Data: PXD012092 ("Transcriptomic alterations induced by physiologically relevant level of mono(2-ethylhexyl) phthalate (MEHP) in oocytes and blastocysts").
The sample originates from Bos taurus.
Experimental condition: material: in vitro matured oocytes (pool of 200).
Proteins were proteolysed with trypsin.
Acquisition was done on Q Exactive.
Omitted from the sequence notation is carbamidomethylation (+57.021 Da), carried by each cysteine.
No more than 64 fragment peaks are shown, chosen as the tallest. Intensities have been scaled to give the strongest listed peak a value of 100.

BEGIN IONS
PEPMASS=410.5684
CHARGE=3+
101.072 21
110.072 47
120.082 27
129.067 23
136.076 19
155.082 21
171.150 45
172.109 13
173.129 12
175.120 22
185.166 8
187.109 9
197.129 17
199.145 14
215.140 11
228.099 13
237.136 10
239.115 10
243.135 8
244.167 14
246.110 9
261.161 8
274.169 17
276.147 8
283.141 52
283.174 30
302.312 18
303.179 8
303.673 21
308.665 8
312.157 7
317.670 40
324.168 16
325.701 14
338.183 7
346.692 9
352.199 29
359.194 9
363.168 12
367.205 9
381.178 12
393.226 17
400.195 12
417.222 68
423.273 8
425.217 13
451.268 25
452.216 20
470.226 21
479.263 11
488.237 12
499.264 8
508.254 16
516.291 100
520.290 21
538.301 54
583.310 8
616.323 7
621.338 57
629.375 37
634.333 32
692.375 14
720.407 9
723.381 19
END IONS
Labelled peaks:
175.120  y1 +R
303.179  y2 +Q
417.222  y3 +N
516.291  y4 +V
629.375  y5 +I
243.135  b2 +EL
488.237  b5 +SSA
400.195  y3-NH3
499.264  y4-NH3
312.157  b3-H2O
470.226  b5-H2O
583.310  b6-H2O
215.140  a2
228.099  internal-SSA-H2O
246.110  internal-SSA
359.194  internal-LSSA
101.072  Q immonium
Leading candidate: ELSSALIVNQR (0.99)
Modified residues: none | Calculated mass: 1228.6776 Da | Backbone bonds with an ion: 7 of 10 | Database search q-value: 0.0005 | Precursor neutral mass: 1228.683 Da | Residues whose order the peaks leave open: E1-L2, S3-A5